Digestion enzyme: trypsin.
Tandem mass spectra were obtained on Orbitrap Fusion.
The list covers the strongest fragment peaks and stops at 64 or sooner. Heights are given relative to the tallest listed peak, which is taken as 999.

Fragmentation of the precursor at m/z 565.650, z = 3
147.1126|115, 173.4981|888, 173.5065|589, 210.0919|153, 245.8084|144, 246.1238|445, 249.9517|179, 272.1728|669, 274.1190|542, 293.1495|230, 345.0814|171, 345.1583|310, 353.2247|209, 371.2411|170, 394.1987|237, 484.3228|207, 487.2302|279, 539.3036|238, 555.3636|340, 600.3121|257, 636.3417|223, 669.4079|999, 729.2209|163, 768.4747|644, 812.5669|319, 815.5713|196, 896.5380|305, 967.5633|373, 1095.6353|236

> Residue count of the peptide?
Length: 16 residues.

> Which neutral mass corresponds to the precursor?
First m/z − 1.00728, then × 3: 1693.928 Da.

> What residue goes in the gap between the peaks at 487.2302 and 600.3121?
Gap of 113.0819 observed, consistent with residue mass 113.0841 for leucine or isoleucine (L/I).

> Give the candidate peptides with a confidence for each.
SWAAAIQAQVNALVPR (99%)

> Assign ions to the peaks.
669.41 [y6]; 272.17 [y2]; 768.47 [y7]; 274.12 [b2]; 246.12 [a2]; 967.56 [y9]; 555.36 [y5]; 345.16 [b3]; 896.54 [y8]; 487.23 [b5]; 600.31 [b6]; 1095.64 [y10]; 484.32 [y4]; 371.24 [y3]

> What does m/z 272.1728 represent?
The peak at m/z 272.1728 is y2: the last 2 residues (PR), charge 1+.